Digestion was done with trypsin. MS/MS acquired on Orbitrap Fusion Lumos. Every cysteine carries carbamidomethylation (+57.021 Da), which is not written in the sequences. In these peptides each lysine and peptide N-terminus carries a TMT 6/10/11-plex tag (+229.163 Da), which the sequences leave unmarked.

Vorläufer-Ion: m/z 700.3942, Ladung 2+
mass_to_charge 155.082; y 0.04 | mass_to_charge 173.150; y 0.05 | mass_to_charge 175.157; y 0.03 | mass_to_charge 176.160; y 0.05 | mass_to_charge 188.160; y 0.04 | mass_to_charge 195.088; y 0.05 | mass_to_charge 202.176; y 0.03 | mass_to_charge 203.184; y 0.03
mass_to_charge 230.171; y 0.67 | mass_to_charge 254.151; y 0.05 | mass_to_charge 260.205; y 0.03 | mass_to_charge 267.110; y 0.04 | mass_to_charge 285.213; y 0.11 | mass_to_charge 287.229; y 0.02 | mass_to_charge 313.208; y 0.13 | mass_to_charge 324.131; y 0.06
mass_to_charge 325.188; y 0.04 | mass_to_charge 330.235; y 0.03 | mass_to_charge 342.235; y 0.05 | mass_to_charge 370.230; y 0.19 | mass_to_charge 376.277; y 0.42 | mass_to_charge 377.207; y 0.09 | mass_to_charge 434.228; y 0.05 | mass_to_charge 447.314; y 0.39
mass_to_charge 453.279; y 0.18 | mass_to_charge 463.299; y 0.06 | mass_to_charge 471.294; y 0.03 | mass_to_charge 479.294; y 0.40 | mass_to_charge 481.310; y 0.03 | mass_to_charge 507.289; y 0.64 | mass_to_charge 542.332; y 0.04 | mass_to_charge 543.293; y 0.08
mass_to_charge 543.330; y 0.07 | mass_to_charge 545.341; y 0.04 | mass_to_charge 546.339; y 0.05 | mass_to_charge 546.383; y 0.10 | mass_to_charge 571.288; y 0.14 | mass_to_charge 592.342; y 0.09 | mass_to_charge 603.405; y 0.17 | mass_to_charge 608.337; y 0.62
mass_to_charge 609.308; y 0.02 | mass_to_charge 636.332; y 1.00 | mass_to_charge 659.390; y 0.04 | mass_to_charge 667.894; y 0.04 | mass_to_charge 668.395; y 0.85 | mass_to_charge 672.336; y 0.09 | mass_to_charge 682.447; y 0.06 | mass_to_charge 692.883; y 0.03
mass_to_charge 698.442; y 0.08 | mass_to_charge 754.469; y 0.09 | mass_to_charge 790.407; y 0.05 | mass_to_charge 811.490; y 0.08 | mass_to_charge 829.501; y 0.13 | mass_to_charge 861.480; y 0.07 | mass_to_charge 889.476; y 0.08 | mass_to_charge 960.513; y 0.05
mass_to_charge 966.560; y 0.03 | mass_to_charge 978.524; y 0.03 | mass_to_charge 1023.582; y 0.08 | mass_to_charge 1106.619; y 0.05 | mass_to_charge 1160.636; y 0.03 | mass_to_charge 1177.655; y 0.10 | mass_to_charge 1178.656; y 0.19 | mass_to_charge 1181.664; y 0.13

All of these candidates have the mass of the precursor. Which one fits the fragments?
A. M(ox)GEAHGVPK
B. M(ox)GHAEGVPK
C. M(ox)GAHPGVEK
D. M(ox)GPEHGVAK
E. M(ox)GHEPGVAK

Answer: E
b and y ions matched in the spectrum: 5 for A, 7 for B, 5 for C, 8 for D and 10 for E.

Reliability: very high
Annotation: cleaved tag at 230.171; b2-64 at 370.230; y1 at 376.277; b1 at 377.207; b2 at 434.228; y2 at 447.314; b3-64 at 507.289; a3 at 543.293; y3 at 546.383; b3 at 571.288; y4 at 603.405; b4-64 at 636.332; parent-64^2 at 668.395; b6-64 at 790.407; y6-18 at 811.490; y6 at 829.501; b7-64 at 889.476; b8-64 at 960.513; y7 at 966.560; y8 at 1023.582